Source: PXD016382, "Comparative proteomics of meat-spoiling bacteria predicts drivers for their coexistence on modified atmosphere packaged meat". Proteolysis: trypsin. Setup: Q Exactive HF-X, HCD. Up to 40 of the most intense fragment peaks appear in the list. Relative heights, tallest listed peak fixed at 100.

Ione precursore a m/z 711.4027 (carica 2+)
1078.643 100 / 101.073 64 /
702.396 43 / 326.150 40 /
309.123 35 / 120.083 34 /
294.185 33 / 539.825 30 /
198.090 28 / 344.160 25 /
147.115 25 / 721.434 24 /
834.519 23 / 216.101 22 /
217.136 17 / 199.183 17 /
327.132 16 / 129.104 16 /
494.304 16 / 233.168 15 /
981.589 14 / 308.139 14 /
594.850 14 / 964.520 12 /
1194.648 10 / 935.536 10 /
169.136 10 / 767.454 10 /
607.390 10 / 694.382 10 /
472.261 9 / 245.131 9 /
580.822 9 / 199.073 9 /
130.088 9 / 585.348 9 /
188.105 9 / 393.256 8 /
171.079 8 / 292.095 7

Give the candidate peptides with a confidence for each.
* QSQPFLNLTVFK (99%)

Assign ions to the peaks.
101.073 [a1], 120.083 [immonium F], 129.104 [y1-H2O], 130.088 [y1-NH3], 147.115 [y1], 188.105 [a2], 198.090 [b2-H2O], 199.073 [b2-NH3], 216.101 [b2], 217.136 [internal PF-CO], 245.131 [internal PF], 294.185 [y2], 326.150 [b3-H2O], 327.132 [b3-NH3], 344.160 [b3], 393.256 [y3], 472.261 [internal PFLN], 494.304 [y4], 539.825 [y9 2+], 585.348 [internal PFLNL], 594.850 [y10-H2O 2+], 607.390 [y5], 702.396 [precursor-H2O 2+], 721.434 [y6], 834.519 [y7], 981.589 [y8], 1078.643 [y9]

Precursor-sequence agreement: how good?
theoretical_mz=711.3930; error=+13.6 ppm.

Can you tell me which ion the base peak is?
You are looking at y9 at m/z 1078.643, which corresponds to the last 9 residues (PFLNLTVFK), charge 1+.

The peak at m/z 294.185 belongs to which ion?
m/z 294.185, ion y2, the last 2 residues (FK), charge 1+.